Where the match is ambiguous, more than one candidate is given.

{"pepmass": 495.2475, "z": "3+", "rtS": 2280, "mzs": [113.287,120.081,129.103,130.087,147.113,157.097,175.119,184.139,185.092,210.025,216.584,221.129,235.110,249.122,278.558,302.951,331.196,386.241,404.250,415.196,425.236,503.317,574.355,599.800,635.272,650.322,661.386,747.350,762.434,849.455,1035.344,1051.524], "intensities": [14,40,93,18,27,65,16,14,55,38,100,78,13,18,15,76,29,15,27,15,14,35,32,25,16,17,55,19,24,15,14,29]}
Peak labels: 129.103 y1-H2O, 221.129 internal-TF-CO, 157.097 a2, 185.092 b2, 661.386 y6, 120.081 imm F, 503.317 y4, 574.355 y5, 1051.524 y10, 331.196 y6²⁺, 404.250 y3, 147.113 y1, 599.800 y11²⁺, 762.434 y7, 130.087 y1-NH3, 249.122 internal-TF, 650.322 y12²⁺, 635.272 b6, 415.196 b4-H2O, 386.241 y3-H2O, 425.236 y8²⁺
ID: SPTFSDSTSAVKEK, 0.99
Modified residues: none; Chemical formula: C63H102N16O25; Theoretical neutral mass: 1482.7202 Da; Error: +0.3 ppm; Cleavages seen: 10 of 13; Species: Homo sapiens; Specificity: one end was not made by the enzyme

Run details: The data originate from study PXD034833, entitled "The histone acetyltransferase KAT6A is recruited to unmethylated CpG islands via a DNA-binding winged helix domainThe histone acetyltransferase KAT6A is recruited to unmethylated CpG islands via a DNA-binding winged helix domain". Taxonomy: Homo sapiens. Sample details: strain: HEK293; material: cells; extract: FLAG immunoprecipitation. Proteolysis was carried out with trypsin. Instrument = Q Exactive HF; fragmentation = HCD.